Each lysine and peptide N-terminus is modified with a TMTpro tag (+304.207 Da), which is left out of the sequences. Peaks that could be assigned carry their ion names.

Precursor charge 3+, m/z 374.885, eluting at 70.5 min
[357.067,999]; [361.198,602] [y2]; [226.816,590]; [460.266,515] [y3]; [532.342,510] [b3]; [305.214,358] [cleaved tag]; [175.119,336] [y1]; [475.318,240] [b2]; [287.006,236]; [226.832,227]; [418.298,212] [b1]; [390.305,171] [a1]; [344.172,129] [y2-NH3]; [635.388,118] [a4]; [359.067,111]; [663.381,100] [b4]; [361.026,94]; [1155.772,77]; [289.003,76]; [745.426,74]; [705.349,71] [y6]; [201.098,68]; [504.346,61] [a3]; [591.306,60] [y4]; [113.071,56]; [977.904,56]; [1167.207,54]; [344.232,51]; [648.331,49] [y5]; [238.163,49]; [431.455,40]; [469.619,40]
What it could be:
* LGGMVWR (very high)
Modifications: only the fixed ones
Elemental formula: C45[13C]7H84N12[15N]2O11S
Bond coverage: 6 of 6
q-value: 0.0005

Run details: Digestion of the proteins employed trypsin. Instrument = Orbitrap Fusion Lumos.